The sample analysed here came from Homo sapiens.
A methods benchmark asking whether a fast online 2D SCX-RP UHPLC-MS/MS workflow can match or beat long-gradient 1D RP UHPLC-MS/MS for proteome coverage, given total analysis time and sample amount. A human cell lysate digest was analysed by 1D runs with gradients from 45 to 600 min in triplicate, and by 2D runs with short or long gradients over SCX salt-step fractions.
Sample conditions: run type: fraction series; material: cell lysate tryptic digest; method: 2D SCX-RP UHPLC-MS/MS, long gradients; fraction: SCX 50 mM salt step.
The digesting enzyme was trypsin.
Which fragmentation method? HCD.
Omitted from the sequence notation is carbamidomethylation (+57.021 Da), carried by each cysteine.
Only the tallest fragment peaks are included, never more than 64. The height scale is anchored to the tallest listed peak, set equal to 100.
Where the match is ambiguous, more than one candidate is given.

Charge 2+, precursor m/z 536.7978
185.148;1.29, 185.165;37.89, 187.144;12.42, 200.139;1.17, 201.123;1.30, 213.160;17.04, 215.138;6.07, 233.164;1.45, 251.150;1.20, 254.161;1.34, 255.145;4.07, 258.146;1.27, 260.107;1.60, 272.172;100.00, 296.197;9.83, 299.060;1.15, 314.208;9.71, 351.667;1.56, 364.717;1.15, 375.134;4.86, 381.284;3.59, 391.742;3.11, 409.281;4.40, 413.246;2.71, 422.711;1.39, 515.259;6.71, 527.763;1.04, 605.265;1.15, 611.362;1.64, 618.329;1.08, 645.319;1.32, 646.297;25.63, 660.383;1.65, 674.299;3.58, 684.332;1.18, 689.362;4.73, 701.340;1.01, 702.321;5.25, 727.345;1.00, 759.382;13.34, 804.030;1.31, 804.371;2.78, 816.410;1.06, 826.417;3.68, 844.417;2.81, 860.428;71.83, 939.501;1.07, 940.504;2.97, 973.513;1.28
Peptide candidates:
1. VITIMQN[Deamidated]PR: highly likely
2. VITIMQ[Deamidated]NPR: less likely
Mods: deamidation on N7
Precursor error: +5.9 ppm
Explained intensity: 84%
Bonds covered: 6 of 8
Protein match: Small ribosomal subunit protein uS13 (RPS18, P62269)
Neutral mass: 1071.581 Da
Interpreted peaks (first sequence):
185.165,a2
187.144,int(IT-CO)
213.160,b2
215.138,int(IT)
254.161,y2-H2O
255.145,y2-NH3
260.107,int(MQ)
272.172,y2
296.197,b3-H2O
314.208,b3
375.134,int(MQN[Deamidated])
409.281,b4-H2O
515.259,y4
646.297,y5
759.382,y6
860.428,y7
973.513,y8